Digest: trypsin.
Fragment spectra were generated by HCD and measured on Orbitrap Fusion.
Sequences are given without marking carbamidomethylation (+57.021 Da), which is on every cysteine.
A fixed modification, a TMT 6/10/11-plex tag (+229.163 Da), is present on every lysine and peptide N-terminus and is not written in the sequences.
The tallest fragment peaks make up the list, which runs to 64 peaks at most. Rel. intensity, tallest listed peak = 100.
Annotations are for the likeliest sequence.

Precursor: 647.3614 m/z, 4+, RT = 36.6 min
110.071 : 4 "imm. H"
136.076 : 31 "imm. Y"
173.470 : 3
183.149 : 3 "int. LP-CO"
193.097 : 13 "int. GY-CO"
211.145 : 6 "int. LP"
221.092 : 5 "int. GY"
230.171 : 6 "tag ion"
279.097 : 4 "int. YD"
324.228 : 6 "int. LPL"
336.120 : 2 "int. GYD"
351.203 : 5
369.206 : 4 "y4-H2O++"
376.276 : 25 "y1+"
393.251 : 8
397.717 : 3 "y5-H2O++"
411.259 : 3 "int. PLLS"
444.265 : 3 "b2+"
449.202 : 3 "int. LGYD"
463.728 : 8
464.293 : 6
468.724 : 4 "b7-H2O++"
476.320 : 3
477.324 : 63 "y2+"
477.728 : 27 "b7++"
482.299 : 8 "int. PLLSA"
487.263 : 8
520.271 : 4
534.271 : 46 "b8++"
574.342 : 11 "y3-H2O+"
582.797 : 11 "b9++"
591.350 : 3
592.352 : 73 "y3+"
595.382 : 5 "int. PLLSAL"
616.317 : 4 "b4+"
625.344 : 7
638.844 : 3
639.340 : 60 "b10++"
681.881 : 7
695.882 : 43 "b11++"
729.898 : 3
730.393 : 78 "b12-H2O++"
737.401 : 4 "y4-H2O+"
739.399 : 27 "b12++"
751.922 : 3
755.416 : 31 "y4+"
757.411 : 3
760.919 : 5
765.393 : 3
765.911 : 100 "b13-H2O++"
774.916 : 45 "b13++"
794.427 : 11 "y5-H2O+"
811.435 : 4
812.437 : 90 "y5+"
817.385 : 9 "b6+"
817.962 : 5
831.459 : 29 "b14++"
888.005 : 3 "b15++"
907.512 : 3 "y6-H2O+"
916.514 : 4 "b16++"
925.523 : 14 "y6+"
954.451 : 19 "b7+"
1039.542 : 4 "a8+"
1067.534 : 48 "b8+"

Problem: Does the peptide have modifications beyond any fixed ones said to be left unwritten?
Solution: No, nothing to report.

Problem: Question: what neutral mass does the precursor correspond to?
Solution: 2585.416 Da, i.e. (m/z − 1.00728) × 4.

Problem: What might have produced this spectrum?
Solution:
1. VDGDNSHLPLLSALLGYDTK (confidence 99%)

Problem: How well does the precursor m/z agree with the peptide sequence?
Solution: Calculation gives m/z 647.3599, hence an error of +2.3 ppm.

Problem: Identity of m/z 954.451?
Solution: The ion b7+ gives the peak at m/z 954.451; it corresponds to the first 7 residues (VDGDNSH), charge 1+.